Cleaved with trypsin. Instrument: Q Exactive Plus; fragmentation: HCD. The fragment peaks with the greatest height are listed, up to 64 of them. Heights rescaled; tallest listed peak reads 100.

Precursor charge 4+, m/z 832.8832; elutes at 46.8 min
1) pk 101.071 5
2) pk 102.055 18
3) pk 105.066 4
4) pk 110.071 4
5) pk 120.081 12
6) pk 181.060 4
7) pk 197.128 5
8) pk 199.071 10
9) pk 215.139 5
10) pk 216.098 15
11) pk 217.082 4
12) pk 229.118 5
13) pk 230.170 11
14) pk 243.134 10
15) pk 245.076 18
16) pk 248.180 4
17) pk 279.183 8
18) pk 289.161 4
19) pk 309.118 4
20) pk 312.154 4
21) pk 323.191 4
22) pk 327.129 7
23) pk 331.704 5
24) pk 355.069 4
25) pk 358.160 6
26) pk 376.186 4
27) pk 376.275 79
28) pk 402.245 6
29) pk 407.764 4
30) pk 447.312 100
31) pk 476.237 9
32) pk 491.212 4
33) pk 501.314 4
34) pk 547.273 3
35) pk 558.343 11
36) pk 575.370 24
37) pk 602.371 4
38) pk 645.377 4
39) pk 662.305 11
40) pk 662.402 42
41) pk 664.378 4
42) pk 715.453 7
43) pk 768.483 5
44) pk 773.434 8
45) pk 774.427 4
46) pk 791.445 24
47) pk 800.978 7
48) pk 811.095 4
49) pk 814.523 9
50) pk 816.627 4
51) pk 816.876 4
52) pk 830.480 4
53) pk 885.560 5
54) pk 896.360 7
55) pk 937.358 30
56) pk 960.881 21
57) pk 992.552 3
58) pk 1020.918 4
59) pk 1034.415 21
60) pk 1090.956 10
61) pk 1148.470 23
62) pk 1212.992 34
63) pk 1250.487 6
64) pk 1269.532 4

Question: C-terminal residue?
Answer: K, that is, lysine.

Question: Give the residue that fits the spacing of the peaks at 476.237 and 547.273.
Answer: Taking the difference yields 71.036, in agreement with alanine (A), residue mass 71.037.

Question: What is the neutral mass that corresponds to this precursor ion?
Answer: 3327.504 Da, where the mass equals 4 times (m/z − 1.00728).

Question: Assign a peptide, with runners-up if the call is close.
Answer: [TMT6plex]-MDADC[Carbamidomethyl]DPTDFEHQEFLDEIESQAK[TMT6plex] (99%)

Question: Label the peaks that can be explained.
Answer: [(447.312, "y2"), (376.275, "y1"), (662.402, "y4"), (1212.992, "b18²⁺"), (937.358, "b6"), (791.445, "y5"), (575.370, "y3"), (1148.470, "b17²⁺"), (1034.415, "b7"), (960.881, "b14²⁺"), (245.076, "internal DE"), (102.055, "imm. E"), (216.098, "internal SQ"), (120.081, "imm. F"), (662.305, "b4"), (558.343, "y3-NH3"), (230.170, "tag ion"), (243.134, "internal EI"), (1090.956, "b16²⁺"), (199.071, "internal TD-H2O"), (476.237, "b2"), (773.434, "y5-H2O"), (896.360, "b13²⁺"), (358.160, "internal LDE"), (1250.487, "b9"), (229.118, "internal LD"), (215.139, "internal EI-CO"), (331.704, "y4²⁺"), (101.071, "imm. Q"), (110.071, "imm. H"), (217.082, "internal TD"), (645.377, "y4-NH3"), (1269.532, "b19²⁺"), (323.191, "y4-NH3²⁺"), (376.186, "internal FLD"), (547.273, "b3")]

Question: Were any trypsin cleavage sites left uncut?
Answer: No missed cleavages.

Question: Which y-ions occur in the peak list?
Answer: y1, y2, y3, y4 and y5.

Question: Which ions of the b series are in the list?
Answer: b2, b3, b4, b6, b7, b9, b13, b14, b16, b17, b18 and b19.

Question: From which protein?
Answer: Phosphomethylpyrimidine synthase (thiC, A0ABX6NIP5), residues 133 to 156; the same sequence is also encoded elsewhere (other genes: 1).